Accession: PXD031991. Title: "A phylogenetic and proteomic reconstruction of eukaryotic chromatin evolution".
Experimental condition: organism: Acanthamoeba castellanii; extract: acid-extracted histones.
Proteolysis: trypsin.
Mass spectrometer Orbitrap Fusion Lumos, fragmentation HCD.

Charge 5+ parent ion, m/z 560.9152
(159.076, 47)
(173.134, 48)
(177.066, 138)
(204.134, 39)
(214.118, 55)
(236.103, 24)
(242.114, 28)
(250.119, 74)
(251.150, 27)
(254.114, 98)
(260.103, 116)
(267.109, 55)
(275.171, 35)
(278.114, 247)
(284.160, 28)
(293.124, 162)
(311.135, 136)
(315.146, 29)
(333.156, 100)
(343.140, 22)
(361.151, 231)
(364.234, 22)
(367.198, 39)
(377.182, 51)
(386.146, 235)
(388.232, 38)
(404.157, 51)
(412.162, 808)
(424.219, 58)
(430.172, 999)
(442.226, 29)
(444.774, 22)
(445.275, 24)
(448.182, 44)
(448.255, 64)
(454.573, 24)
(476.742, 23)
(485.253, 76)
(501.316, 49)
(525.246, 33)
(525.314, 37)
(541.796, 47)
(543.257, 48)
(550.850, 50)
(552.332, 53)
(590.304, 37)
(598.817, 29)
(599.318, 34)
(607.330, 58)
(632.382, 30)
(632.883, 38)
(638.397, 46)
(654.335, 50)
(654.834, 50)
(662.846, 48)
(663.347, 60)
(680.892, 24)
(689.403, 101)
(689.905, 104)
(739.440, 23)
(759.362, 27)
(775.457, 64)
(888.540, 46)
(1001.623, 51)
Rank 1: KGDESNKPLLNQVNYVLLHLHLAGK
Match probability: 0.99
Modified residues: none; Elemental formula: C126H206N36O36; Theoretical neutral mass: 2799.5395 Da; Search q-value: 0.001; From protein: Uncharacterized protein (NVIE_022490, A0A060HMY1); Position in protein: 22-46
Peak assignments:
689.905  y12++ 13C
689.403  y12++
485.253  b9++
775.457  y7+
663.347  b12++ 13C
1001.623  y9+
654.834  b12-NH3++ 13C
654.335  b12-NH3++
550.850  y10++
501.316  y9++
662.846  b12++
541.796  b10++
638.397  y6+
888.540  y8+
204.134  y2+
388.232  y7++
632.883  y11++ 13C
590.304  b11-NH3++
525.314  y5+
275.171  y3+
599.318  b11++ 13C
632.382  y11++
598.817  b11++
759.362  b7+
445.275  y8++ 13C
680.892  y12-NH3++
476.742  b9-NH3++
444.774  y8++